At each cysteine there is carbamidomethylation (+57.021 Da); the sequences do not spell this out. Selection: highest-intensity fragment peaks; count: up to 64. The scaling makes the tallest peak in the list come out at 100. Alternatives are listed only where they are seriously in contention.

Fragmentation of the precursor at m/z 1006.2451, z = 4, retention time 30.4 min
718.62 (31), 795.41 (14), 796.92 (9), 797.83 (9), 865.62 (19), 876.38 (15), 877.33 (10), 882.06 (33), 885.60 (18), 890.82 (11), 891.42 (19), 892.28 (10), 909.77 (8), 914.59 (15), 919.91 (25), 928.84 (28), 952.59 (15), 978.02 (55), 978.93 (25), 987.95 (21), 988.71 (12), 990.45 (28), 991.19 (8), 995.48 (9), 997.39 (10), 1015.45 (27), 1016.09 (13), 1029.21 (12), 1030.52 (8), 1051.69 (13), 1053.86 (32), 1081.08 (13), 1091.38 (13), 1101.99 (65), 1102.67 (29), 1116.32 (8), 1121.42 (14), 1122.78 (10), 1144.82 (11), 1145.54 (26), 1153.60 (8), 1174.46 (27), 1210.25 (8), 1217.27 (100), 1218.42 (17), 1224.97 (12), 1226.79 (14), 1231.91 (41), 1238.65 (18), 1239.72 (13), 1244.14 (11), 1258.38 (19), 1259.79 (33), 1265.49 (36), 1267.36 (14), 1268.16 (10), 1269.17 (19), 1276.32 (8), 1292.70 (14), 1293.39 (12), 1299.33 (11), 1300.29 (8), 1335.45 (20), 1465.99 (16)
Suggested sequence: TQVCGILREELFQGDAFHQSDTHIFIIM[Oxidation]GASGDLAK picked at isotope +1 (confidence 90%)
Monoisotopic mass: 4019.9510 Da
Backbone bonds with an ion: 9 of 35
Source protein: Glucose-6-phosphate 1-dehydrogenase (G6PD, P11413)
Location: 10-45
Observed mass: 4020.951 Da (M+1 peak)
Order not shown by the fragments: T1-V3, C4-A16, Q19-T22, H23-I24, G29-K36
Assigned peaks:
718.62 31 y8
795.41 14 ?
796.92 9 ?
797.83 9 ?
865.62 19 y9
876.38 15 ?
877.33 10 ?
882.06 33 ?
885.60 18 ?
890.82 11 ?
891.42 19 ?
892.28 10 ?
909.77 8 b16^2+
914.59 15 ?
919.91 25 ?
928.84 28 b8 or b24^3+
952.59 15 ?
978.02 55 ?
978.93 25 ?
987.95 21 ?
988.71 12 ?
990.45 28 ?
991.19 8 ?
995.48 9 ?
997.39 10 ?
1015.45 27 ?
1016.09 13 ?
1029.21 12 y19^2+
1030.52 8 ?
1051.69 13 b18^2+
1053.86 32 ?
1081.08 13 ?
1091.38 13 ?
1101.99 65 ?
1102.67 29 y20^2+
1116.32 8 ?
1121.42 14 ?
1122.78 10 ?
1144.82 11 ?
1145.54 26 ?
1153.60 8 y31-H2O^3+
1174.46 27 ?
1210.25 8 ?
1217.27 100 ?
1218.42 17 ?
1224.97 12 ?
1226.79 14 ?
1231.91 41 y33^3+
1238.65 18 y12
1239.72 13 y12 isotope
1244.14 11 ?
1258.38 19 ?
1259.79 33 ?
1265.49 36 ?
1267.36 14 b22^2+
1268.16 10 ?
1269.17 19 ?
1276.32 8 ?
1292.70 14 ?
1293.39 12 ?
1299.33 11 ?
1300.29 8 ?
1335.45 20 ?
1465.99 16 b25^2+

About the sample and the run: Material from Homo sapiens was analysed. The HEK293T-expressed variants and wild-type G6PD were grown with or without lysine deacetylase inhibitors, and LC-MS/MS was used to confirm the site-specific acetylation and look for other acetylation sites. Sample details: strain: HEK293T; material: Flag-immunopurified G6PD from cells; genotype: wild-type G6PD; extract: in-gel trypsin digest of G6PD band. The digestion used trypsin. Acquisition: CID on LTQ Orbitrap. Fragment masses are of low resolution, good to about 0.5 m/z.